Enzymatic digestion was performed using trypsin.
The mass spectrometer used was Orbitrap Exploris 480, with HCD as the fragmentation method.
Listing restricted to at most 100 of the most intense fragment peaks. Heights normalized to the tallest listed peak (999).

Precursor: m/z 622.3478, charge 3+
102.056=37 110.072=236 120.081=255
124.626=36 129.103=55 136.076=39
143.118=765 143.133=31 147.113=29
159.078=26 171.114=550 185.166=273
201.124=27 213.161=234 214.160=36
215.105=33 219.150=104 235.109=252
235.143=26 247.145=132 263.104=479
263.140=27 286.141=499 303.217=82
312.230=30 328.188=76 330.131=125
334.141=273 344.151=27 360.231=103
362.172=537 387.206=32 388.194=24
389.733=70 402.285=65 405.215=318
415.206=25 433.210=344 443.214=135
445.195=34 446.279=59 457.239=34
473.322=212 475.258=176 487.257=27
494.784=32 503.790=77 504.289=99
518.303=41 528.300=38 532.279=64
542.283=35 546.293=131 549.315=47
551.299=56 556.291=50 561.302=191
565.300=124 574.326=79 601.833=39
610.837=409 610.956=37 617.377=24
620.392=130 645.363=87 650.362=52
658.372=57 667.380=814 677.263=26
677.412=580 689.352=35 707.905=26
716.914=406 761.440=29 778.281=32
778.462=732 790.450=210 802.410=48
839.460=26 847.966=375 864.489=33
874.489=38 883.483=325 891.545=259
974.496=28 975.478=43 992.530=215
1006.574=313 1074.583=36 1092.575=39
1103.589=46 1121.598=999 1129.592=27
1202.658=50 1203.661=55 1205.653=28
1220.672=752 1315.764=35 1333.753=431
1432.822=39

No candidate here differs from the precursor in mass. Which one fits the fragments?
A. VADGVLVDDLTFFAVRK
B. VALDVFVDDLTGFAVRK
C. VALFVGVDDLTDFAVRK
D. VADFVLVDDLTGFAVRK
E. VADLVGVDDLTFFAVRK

Answer D: VADFVLVDDLTGFAVRK. Matches (b and y ions) = 10 for A, 21 for B, 8 for C, 29 for D and 10 for E.

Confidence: almost certain
Labelled peaks: 147.11 -> y1 +K, 303.22 -> y2 +R, 402.29 -> y3 +V, 473.32 -> y4 +A, 620.39 -> y5 +F, 677.41 -> y6 +G, 778.46 -> y7 +T, 389.73 -> y7++, 891.55 -> y8 +L, 446.28 -> y8++, 1006.57 -> y9 +D, 503.79 -> y9++, 1121.60 -> y10 +D, 561.30 -> y10++, 1220.67 -> y11 +V, 610.84 -> y11++, 1333.75 -> y12 +L, 667.38 -> y12++, 1432.82 -> y13 +V, 716.91 -> y13++, 790.45 -> y14++ +F, 847.97 -> y15++ +D, 883.48 -> y16++ +A, 171.11 -> b2 +VA, 286.14 -> b3 +D, 433.21 -> b4 +F, 532.28 -> b5 +V, 645.36 -> b6 +L, 974.50 -> b9 +VDD, 129.10 -> y1-H2O, 761.44 -> y7-NH3, 494.78 -> y9-H2O++, 1103.59 -> y10-H2O, 1202.66 -> y11-H2O, 601.83 -> y11-H2O++, 658.37 -> y12-H2O++, 707.91 -> y13-H2O++, 143.12 -> a2, 405.22 -> a4, 159.08 -> int(TG), 185.17 -> int(VL-CO), 213.16 -> int(VL), 215.11 -> int(VD), 219.15 -> int(FV-CO), 235.11 -> int(DF-CO), 247.15 -> int(FV), 263.10 -> int(DF), 312.23 -> int(VLV), 328.19 -> int(LVD), 330.13 -> int(VDD), 334.14 -> int(ADF), 360.23 -> int(FVL), 362.17 -> int(DFV), 443.21 -> int(LVDD), 445.20 -> int(DDLT), 475.26 -> int(DFVL), 120.08 -> imm F, 1203.66 -> y11-H2O isotope